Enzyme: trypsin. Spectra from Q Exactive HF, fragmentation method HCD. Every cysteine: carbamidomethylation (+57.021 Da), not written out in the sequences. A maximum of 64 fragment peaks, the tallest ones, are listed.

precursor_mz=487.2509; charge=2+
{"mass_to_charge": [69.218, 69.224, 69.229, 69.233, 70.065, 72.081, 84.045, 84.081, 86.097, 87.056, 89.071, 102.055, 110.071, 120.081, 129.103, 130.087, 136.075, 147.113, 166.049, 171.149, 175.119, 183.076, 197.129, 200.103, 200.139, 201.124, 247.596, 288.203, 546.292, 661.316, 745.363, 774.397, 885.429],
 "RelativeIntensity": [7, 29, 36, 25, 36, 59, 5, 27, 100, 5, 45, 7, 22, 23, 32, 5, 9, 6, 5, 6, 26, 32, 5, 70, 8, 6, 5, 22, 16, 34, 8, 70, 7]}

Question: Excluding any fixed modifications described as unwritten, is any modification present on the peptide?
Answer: Modifications to report: none.

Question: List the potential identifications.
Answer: AQLDEELR
Confidence: 0.99
Runners-up: none found

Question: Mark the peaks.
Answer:
| m/z | ion |
|---|---|
| 86.10 | immonium L/I |
| 774.40 | y6 |
| 200.10 | b2 |
| 661.32 | y5 |
| 183.08 | b2-NH3 |
| 175.12 | y1 |
| 288.20 | y2 |
| 546.29 | y4 |
| 885.43 | y7-NH3 |
| 102.06 | immonium E |
| 84.05 | immonium E-H2O |

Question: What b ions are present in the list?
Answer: b2.